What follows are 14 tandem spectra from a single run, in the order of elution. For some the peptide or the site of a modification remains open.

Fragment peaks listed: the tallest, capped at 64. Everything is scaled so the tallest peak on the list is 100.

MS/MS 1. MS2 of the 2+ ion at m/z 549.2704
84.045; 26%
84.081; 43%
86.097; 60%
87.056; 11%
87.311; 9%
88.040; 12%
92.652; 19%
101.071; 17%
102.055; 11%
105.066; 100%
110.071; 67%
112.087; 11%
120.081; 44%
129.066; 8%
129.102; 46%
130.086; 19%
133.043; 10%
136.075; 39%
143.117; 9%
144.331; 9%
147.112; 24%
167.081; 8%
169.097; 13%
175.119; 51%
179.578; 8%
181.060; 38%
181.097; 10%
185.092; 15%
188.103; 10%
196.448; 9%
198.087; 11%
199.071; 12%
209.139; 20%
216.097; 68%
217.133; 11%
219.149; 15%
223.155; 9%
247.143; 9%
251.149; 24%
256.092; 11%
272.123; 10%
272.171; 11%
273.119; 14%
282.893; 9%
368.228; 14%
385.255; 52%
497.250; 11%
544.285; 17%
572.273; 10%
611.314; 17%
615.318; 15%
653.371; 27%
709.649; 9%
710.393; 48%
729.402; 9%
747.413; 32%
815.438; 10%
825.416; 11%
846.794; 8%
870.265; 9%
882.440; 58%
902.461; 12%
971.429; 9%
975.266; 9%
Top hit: SQGDGPGNPLR (prob. 0.99)
Explained intensity: 38%; Residues whose order the peaks leave open: S1-Q2, P6-N8, P9-L10
Fragment ions: Q-17 immonium at 84.045; L/I immonium at 86.097; N immonium at 87.056; D immonium at 88.040; Q immonium at 101.071; R-17 immonium at 112.087; y1 at 175.119; a2 at 188.103; b2-18 at 198.087; b2-17 at 199.071; b2 at 216.097; b3-17 at 256.092; b3 at 273.119; y3-17 at 368.228; y3 at 385.255; y6 at 653.371; y7 at 710.393; y8 at 825.416; y9 at 882.440

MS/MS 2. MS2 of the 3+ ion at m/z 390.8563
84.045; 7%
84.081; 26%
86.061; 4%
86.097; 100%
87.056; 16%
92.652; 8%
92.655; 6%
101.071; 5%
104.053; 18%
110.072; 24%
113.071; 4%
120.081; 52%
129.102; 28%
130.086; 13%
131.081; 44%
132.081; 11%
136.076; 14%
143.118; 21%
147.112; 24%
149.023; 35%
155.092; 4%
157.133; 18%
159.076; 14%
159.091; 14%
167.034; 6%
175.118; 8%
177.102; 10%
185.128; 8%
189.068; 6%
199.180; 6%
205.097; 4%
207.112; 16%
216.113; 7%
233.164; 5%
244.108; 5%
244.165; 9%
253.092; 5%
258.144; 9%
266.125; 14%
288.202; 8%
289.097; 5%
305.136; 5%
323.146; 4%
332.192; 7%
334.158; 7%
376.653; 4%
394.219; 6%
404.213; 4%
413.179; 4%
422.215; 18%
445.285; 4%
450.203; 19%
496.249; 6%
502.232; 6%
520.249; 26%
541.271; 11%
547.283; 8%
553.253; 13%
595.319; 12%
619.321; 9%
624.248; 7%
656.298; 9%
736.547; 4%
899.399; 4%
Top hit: SALGWDHQEK (prob. 0.99)
Explained intensity: 44%; Residues whose order the peaks leave open: S1-A2, G4-W5, Q8-E9
Fragment ions: E-18 immonium at 84.045; K-17 immonium at 84.081; L/I immonium at 86.097; Q immonium at 101.071; H immonium at 110.072; y1-18 at 129.102; y1-17 at 130.086; a2 at 131.081; y1 at 147.112; b2 at 159.076; W immonium at 159.091; a3 at 244.165; y2-18 at 258.144; y3 at 404.213; y6-17^2 at 413.179; y7^2 at 450.203; y4 at 541.271; y5 at 656.298; y7 at 899.399

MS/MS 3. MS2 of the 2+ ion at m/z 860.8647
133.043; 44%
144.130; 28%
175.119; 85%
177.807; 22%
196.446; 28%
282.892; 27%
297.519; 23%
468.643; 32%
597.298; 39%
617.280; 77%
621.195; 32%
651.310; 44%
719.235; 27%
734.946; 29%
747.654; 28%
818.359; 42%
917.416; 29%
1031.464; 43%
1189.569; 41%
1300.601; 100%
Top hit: EMC(cam)PTANVSNPQGC(cam)R (prob. 0.90)
Explained intensity: 51%; Residues whose order the peaks leave open: E1-C3, P4-A6, S9-N10, P11-C14
Fragment ions: C(cam) immonium at 133.043; y1 at 175.119; y5 at 617.280; y7 at 818.359; y8 at 917.416; y9 at 1031.464; y12 at 1300.601

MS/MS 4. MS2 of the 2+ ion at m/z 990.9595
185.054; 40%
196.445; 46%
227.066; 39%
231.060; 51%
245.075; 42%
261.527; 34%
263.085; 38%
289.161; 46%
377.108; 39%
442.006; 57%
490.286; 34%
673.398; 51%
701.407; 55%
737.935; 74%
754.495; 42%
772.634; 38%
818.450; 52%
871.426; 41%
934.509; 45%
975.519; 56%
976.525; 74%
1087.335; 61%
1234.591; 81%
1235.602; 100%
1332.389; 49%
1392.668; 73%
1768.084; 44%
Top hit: VTEGSDGTGSDGTGSGTLLNR (prob. 0.90)
Explained intensity: 29%; Residues whose order the peaks leave open: V1-D6, G7-T8, G9-D11, G12-S15, G16-L19, N20-R21
Fragment ions: y2 at 289.161; y6 at 673.398; y10 at 975.519; y13 at 1234.591; y13 13C at 1235.602; y15 at 1392.668

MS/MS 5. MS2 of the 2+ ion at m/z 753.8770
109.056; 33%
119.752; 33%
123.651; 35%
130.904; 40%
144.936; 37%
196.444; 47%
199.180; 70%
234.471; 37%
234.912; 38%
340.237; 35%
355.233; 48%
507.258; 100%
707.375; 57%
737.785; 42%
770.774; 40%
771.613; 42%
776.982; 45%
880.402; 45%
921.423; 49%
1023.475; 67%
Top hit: LIQESNDSITQMK (prob. 0.90)
Explained intensity: 36%; Residues whose order the peaks leave open: L1-Q3, S5-D7, S8-I9, T10-K13
Fragment ions: a2 at 199.180; b3 at 355.233; y4 at 507.258; y6 at 707.375; y9 at 1023.475

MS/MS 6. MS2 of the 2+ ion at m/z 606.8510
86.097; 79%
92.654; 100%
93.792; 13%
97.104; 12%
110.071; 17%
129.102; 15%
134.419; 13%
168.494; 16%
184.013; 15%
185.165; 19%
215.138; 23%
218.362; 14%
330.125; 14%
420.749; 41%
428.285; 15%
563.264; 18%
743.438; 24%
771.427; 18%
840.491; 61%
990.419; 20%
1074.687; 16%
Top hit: LTGTPPASLISR (prob. 0.90)
Explained intensity: 40%; Residues whose order the peaks leave open: L1-T2, G3-T4, P6-R12
Fragment ions: L/I immonium at 86.097; b2 at 215.138; y8^2 at 420.749; y7 at 743.438; y8 at 840.491

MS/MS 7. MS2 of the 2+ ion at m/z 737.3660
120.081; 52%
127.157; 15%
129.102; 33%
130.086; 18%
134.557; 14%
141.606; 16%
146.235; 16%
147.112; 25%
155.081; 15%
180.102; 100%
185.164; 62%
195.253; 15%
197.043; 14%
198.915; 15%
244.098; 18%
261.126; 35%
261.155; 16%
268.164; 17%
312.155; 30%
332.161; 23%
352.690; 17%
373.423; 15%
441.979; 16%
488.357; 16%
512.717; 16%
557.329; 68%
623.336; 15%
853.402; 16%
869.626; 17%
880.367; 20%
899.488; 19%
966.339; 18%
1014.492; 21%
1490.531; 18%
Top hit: IM(ox)AQDGDGLPVDVK (prob. 0.90)
Explained intensity: 36%; Residues whose order the peaks leave open: I1-M2, G6-L9, P10-V13
Fragment ions: y1-18 at 129.102; y1-17 at 130.086; y1 at 147.112; b2 at 261.126; b3-64 at 268.164; PVD internal at 312.155; b3 at 332.161; y5 at 557.329; b9-64 at 853.402; y9 at 899.488; y10 at 1014.492

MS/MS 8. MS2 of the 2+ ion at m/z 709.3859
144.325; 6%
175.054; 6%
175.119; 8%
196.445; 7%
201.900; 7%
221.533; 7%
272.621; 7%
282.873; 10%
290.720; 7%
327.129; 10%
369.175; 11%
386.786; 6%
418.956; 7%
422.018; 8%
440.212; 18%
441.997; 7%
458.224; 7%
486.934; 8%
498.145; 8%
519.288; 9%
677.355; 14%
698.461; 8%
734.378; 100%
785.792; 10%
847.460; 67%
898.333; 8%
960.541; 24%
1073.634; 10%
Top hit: ADGTLLLGASSLSGR (prob. 0.99)
Explained intensity: 66%; Residues whose order the peaks leave open: A1-T4, A9-S10, S11-G14
Fragment ions: y1 at 175.119; b4-18 at 327.129; b5-18 at 440.212; b5 at 458.224; y5 at 519.288; y7 at 677.355; y8 at 734.378; y9 at 847.460; y10 at 960.541; y11 at 1073.634

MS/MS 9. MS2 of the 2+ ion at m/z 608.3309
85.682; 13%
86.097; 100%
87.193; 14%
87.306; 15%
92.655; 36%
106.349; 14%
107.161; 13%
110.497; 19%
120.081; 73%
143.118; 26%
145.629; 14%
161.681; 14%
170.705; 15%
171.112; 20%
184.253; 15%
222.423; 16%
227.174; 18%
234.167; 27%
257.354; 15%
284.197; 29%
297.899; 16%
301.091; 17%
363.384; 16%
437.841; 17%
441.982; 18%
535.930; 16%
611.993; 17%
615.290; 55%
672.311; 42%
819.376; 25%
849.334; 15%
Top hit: GILLFGPPGC(cam)GK (prob. 0.90)
Explained intensity: 51%; Residues whose order the peaks leave open: G1-I2, P7-K12
Fragment ions: L/I immonium at 86.097; F immonium at 120.081; a2 at 143.118; b2 at 171.112; IL internal at 227.174; b3 at 284.197; y6 at 615.290; y7 at 672.311; y8 at 819.376

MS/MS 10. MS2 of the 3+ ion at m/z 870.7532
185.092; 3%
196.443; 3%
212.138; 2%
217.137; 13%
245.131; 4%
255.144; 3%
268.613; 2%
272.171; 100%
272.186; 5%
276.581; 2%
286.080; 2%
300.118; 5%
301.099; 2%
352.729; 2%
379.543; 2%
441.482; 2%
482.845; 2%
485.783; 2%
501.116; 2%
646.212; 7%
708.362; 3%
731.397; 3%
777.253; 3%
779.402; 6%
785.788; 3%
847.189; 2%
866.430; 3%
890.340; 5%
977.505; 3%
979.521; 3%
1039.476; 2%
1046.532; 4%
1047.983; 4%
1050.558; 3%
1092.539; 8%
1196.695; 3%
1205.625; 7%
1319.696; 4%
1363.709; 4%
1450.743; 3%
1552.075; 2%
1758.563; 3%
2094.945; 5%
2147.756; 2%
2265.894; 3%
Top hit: IMPSDC(cam)ADMLLNAQAATGHIIDPR (prob. 0.90)
Explained intensity: 59%; Residues whose order the peaks leave open: I1-M2, P3-D8, M9-L11, N12-Q14, A16-D22, P23-R24
Fragment ions: PS internal at 185.092; a2 at 217.137; b2 at 245.131; y2-17 at 255.144; y2 at 272.171; PSD internal at 300.118; PSDC(cam)AD internal at 646.212; b8 at 890.340; y9 at 979.521; y10 at 1050.558; y13 at 1363.709

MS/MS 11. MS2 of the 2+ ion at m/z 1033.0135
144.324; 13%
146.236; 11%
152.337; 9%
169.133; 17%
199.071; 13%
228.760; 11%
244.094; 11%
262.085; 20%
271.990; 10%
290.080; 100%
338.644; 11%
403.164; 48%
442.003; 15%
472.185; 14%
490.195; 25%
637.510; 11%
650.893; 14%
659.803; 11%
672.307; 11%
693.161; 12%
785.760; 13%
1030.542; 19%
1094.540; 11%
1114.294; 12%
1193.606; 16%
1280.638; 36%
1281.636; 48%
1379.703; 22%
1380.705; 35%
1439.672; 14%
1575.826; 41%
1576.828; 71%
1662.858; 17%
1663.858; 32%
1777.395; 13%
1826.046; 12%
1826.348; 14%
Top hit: C(cam)EISPVVSYGGEGLEELVK (prob. 0.90)
Explained intensity: 68%; Residues whose order the peaks leave open: C1-E2, P5-V6, G10-K19
Fragment ions: GGE internal at 244.094; a2 at 262.085; b2 at 290.080; b3 at 403.164; b4-18 at 472.185; b4 at 490.195; y10 at 1030.542; y11 at 1193.606; y12 at 1280.638; y12 13C at 1281.636; y13 at 1379.703; y13 13C at 1380.705; y15 at 1575.826; y15 13C at 1576.828; y16 at 1662.858; y16 13C at 1663.858

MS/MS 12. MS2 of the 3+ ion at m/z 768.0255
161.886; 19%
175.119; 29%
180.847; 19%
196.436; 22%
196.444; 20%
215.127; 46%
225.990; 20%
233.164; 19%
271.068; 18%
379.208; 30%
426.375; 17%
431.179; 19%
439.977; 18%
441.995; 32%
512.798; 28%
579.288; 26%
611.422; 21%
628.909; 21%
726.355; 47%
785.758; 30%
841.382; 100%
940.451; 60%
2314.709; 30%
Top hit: IFSDLDSNQDNLVDFAEFGR (prob. 0.90)
Explained intensity: 48%; Residues whose order the peaks leave open: I1-L12, A16-E17, F18-G19
Fragment ions: y1 at 175.119; a2 at 233.164; y3 at 379.208; SDLD internal at 431.179; y5 at 579.288; y6 at 726.355; y7 at 841.382; y8 at 940.451

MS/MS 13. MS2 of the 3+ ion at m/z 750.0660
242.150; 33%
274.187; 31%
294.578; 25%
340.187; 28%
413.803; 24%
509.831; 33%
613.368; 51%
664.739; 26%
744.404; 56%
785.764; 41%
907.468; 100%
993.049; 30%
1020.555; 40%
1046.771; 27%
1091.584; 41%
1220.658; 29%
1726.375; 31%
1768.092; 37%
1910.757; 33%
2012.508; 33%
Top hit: NSTMVAALGALQALYMPLEVR (prob. 0.90)
Explained intensity: 51%; Residues whose order the peaks leave open: N1-Q12, P17-E19, V20-R21
Fragment ions: LQ internal at 242.150; y2 at 274.187; PLE internal at 340.187; y5 at 613.368; y6 at 744.404; y7 at 907.468; y8 at 1020.555; y9 at 1091.584

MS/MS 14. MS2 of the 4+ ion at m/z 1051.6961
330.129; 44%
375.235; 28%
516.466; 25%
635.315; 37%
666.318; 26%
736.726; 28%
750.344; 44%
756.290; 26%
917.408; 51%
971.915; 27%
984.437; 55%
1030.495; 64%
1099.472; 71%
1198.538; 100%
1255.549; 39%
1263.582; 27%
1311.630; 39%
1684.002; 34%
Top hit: (ac)-SAEYDNSDNGPEGMEPDGIIESNWNEIVDSFDEMSLR (prob. 0.60)
Fragment ions: b3 at 330.129; y3 at 375.235; y5 at 635.315; y6 at 750.344; y8 at 984.437; y9 at 1099.472; y10 at 1198.538; y11 at 1311.630

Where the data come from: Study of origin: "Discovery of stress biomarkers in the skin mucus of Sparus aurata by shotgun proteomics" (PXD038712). The sample originates from Sparus aurata. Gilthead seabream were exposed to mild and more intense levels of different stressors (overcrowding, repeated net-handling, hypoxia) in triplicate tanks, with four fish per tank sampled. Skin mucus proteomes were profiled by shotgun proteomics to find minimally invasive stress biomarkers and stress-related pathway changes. Sample conditions: material: skin mucus; treatment: hypoxia. Cleavage enzyme: trypsin. Analysis was carried out on Q Exactive.